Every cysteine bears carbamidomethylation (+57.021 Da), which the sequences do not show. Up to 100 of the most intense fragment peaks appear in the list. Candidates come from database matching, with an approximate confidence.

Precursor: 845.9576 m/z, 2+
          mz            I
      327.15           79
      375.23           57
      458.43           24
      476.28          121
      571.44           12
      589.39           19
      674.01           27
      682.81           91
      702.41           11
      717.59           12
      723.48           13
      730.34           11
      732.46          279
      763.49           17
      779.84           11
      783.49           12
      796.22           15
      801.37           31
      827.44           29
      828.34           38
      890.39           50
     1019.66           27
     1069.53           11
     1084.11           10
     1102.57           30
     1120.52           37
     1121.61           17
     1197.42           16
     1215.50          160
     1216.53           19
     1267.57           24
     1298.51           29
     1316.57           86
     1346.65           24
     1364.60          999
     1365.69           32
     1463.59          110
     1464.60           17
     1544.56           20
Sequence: VQVPFTESTLITPMK - 99%
Modified residues: none | Formula: C77H127N17O23S | Theoretical neutral mass: 1689.9011 Da | Bond coverage: 9 of 14 | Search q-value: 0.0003 | Protein's organism: Oryza sativa | Precursor neutral mass: 1689.901 Da
Ions assigned: 327.15 b3, 375.23 y3, 476.28 y4, 674.01 y12-H2O++, 682.81 y12++, 702.41 y6, 732.46 y13++, 801.37 b7, 890.39 y8, 1019.66 y9, 1120.52 y10, 1121.61 y10 isotope, 1215.50 b11, 1216.53 b11 isotope, 1267.57 y11, 1298.51 b12-H2O, 1316.57 b12, 1346.65 y12-H2O, 1364.60 y12, 1365.69 y12 isotope, 1463.59 y13, 1464.60 y13 isotope

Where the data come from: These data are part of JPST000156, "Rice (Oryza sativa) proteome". Taxon: Oryza sativa. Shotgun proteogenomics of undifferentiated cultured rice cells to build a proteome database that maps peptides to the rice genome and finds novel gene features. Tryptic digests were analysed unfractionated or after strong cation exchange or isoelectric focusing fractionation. Conditions of this sample: material: undifferentiated cultured cells; extract: tryptic digest. The digest was prepared with trypsin. Acquired on LTQ Orbitrap. Fragments were measured at unit resolution, so match them within 0.5 m/z.